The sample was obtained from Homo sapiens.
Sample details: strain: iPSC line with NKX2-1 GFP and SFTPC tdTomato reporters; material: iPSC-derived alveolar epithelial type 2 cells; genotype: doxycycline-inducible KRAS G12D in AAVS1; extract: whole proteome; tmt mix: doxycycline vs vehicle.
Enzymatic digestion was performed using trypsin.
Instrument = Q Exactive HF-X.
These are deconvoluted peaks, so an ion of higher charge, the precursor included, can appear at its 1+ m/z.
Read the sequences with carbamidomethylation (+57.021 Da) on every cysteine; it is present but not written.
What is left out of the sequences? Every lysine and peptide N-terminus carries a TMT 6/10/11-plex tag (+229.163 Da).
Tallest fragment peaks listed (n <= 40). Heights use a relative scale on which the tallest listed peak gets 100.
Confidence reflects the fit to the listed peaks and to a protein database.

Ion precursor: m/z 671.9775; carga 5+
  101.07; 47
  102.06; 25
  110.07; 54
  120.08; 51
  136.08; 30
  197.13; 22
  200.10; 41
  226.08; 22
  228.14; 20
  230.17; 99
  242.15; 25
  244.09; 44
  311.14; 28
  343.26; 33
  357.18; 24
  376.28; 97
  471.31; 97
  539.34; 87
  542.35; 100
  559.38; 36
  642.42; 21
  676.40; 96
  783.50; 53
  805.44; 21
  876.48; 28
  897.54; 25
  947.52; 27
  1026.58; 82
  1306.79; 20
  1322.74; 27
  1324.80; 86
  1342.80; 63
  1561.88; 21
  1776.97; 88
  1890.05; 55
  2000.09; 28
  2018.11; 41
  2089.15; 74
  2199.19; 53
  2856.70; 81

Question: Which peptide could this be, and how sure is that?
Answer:
1. LQAQLNELQAQLSQKEQAAEHYK (99%)

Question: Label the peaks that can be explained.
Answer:
101.07: imm(Q)
102.06: imm(E)
110.07: imm(H)
136.08: imm(Y)
200.10: internal-QA
226.08: internal-NE-H2O
228.14: internal-LN
230.17: whole tag
242.15: internal-QL
244.09: internal-NE
343.26: b(1)
357.18: internal-LNE
376.28: y(1)
471.31: b(2)
539.34: y(2)
542.35: b(3)
676.40: y(3)
783.50: b(5)
805.44: y(4)
876.48: y(5)
897.54: b(6)
947.52: y(6)
1026.58: b(7)
1561.88: y(9)
1776.97: y(11)
1890.05: y(12)
2000.09: y(13)-H2O
2018.11: y(13)
2089.15: y(14)
2199.19: y(15)-H2O

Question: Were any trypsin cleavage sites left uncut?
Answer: n = 1; after K15.